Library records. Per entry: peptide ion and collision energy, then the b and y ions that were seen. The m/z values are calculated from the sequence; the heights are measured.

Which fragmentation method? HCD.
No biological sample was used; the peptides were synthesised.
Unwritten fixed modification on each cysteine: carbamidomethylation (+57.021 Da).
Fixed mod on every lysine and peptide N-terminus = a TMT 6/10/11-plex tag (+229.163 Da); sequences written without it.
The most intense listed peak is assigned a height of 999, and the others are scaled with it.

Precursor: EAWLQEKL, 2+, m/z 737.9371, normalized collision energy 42
359.213 929 b1
430.250 999 b2
489.360 430 y2
616.329 769 b3
618.402 250 y3
672.390 70 b7 2+
729.413 559 b4
746.461 430 y4
857.472 250 b5
859.545 250 y5
986.514 210 b6
1045.624 100 y6
1116.661 120 y7

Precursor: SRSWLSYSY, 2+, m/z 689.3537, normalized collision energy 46
182.081 999 y1
269.113 431 y2
317.202 224 b1
373.711 190 b4 2+
430.253 121 b5 2+
473.303 224 b2
473.769 190 b6 2+
560.335 190 b3
746.415 344 b4
859.499 155 b5
946.531 103 b6

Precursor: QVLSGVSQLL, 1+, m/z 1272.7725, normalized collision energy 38
245.186 10 y2
358.229 999 b1
457.297 789 b2
570.381 500 b3
657.413 330 b4
714.435 490 b5
813.503 210 b6
900.535 130 b7
1028.594 80 b8
1141.678 30 b9

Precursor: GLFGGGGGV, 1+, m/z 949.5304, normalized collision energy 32
175.108 20 y2
232.129 20 y3
287.192 420 b1
289.151 10 y4
346.172 30 y5
400.276 999 b2
403.194 60 y6
547.344 859 b3
550.262 100 y7
604.366 490 b4
661.387 360 b5
663.346 30 y8
718.409 320 b6
775.430 270 b7
832.451 260 b8

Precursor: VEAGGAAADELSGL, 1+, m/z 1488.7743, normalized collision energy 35
329.239 589 b1
458.281 999 b2
529.318 440 b3
586.340 340 b4
643.361 669 b5
714.398 799 b6
785.435 659 b7
856.473 270 b8
971.500 969 b9
1100.542 410 b10
1213.626 100 b11
1300.658 40 b12
1357.680 30 b13

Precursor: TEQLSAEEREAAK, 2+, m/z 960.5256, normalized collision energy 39
331.218 569 b1
376.276 899 y1
460.260 839 b2
466.772 180 y6 2+
518.350 599 y3
588.319 999 b3
637.333 240 b9 2+
647.393 480 y4
701.403 509 b4
730.899 280 y11 2+
772.891 200 b12 2+
788.435 440 b5
803.494 460 y5
859.472 380 b6
932.536 629 y6
988.515 460 b7
1219.648 420 y9

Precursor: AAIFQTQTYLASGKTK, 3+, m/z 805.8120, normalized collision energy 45
301.207 519 b1
372.244 999 b2
376.276 200 y1
446.305 10 y4 2+
477.323 140 y2
485.328 979 b3
489.821 30 y5 2+
525.340 30 y6 2+
581.882 20 y7 2+
632.397 519 b4
663.413 10 y8 2+
713.937 10 y9 2+
760.456 350 b5
834.581 30 y3
861.503 110 b6
891.603 90 y4
978.635 110 y5
989.562 70 b7
1049.672 130 y6
1090.609 40 b8
1162.756 70 y7
1325.819 30 y8
1366.757 10 b10
1426.867 20 y9

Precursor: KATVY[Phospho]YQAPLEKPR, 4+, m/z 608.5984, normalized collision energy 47
175.119 649 y1
272.172 470 y2
294.218 290 b1 2+
315.218 170 y3 2+
329.736 300 b2 2+
379.740 50 y4 2+
380.260 839 b3 2+
429.794 999 b4 2+
484.808 480 y6 2+
520.327 250 y7 2+
551.309 739 b5 2+
584.356 140 y8 2+
587.428 100 b1
629.430 230 y3
632.841 220 b6 2+
658.465 90 b2
665.888 80 y9 2+
696.870 190 b7 2+
758.472 120 y4
759.513 80 b3
858.581 70 b4
871.556 100 y5
968.609 539 y6
1039.646 190 y7
1167.705 60 y8
1330.768 70 y9

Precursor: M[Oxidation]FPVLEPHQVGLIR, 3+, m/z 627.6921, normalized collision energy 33
175.119 130 y1
288.203 20 y2
377.206 60 b1
401.287 10 y3
411.751 350 y7 2+
458.309 170 y4
460.277 999 y8 2+
524.274 210 b2
524.799 20 y9 2+
557.377 240 y5
581.341 20 y10 2+
598.820 50 b8 2+
621.327 10 b3
662.850 50 b9 2+
679.401 30 y12 2+
685.436 400 y6
712.384 20 b10 2+
720.395 230 b4
740.895 20 b11 2+
752.935 10 y13 2+
797.437 20 b12 2+
822.494 110 y7
833.479 110 b5
919.547 280 y8
962.522 200 b6
1048.590 40 y9
1161.674 20 y10

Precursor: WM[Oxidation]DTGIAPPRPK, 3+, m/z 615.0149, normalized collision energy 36
237.168 10 y2 2+
363.745 20 y4 2+
376.276 60 y1
412.271 350 y5 2+
416.250 170 b1
447.790 140 y6 2+
473.328 450 y2
504.332 30 y7 2+
532.843 250 y8 2+
563.285 20 b2
583.366 999 y9 2+
629.430 10 y3
640.880 150 y10 2+
678.312 120 b3
685.858 30 b10 2+
714.398 50 y11 2+
726.482 50 y4
779.360 20 b4
823.535 340 y5
836.381 180 b5
894.572 190 y6
949.465 90 b6
1007.656 40 y7
1020.502 120 b7
1064.678 80 y8
1165.725 50 y9
1280.752 60 y10

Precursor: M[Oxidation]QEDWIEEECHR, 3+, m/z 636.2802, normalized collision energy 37
175.119 350 y1
236.608 20 y3 2+
301.129 20 y4 2+
312.178 110 y2
365.650 30 y5 2+
377.206 130 b1
430.172 20 y6 2+
472.209 200 y3
486.714 20 y7 2+
505.264 120 b2
601.251 290 y4
634.307 120 b3
730.294 410 y5
749.334 869 b4
859.336 999 y6
935.413 380 b5
972.420 270 y7
1048.497 30 b6
1158.500 30 y8
1273.527 20 y9

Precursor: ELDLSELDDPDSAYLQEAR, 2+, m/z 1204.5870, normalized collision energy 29
175.119 50 y1
246.156 80 y2
359.213 110 b1
375.199 30 y3
472.297 70 b2
503.257 30 y4
587.324 350 b3
616.341 30 y5
700.408 120 b4
779.405 30 y6
787.440 80 b5
850.442 30 y7
916.482 150 b6
937.474 320 y8
1029.567 90 b7
1144.594 270 b8
1149.553 999 y10
1259.620 719 b9
1264.580 240 y11
1379.607 70 y12
1471.700 130 b11
1492.691 70 y13
1558.732 10 b12
1621.734 40 y14
1629.769 20 b13
1708.766 50 y15
1792.833 30 b14
1821.850 110 y16
1905.917 10 b15
1936.877 20 y17

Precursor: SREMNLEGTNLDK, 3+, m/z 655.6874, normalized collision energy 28
376.276 999 y1
491.303 999 y2
545.282 999 b7 2+
573.792 250 b8 2+
604.387 500 y3
624.316 500 b9 2+
681.338 749 b10 2+
718.430 250 y4
737.880 250 b11 2+
795.393 500 b12 2+
876.499 250 y6

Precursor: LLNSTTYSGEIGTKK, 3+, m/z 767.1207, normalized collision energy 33
343.254 999 b1
367.270 70 y2 2+
376.276 370 y1
417.794 120 y3 2+
446.305 470 y4 2+
456.338 390 b2
502.847 649 y5 2+
567.368 80 y6 2+
570.381 210 b3
595.879 220 y7 2+
639.395 210 y8 2+
657.413 110 b4
720.927 150 y9 2+
733.534 80 y2
758.461 140 b5
771.451 170 y10 2+
821.974 110 y11 2+
834.581 40 y3
859.509 130 b6
865.490 150 y12 2+
891.603 260 y4
922.512 220 y13 2+
962.543 60 b14 2+
979.054 340 y14 2+
1022.572 50 b7
1109.604 40 b8
1133.729 10 y6
1166.625 20 b9
1190.751 50 y7
1277.783 60 y8
1295.668 100 b10
1408.752 20 b11
1440.846 20 y9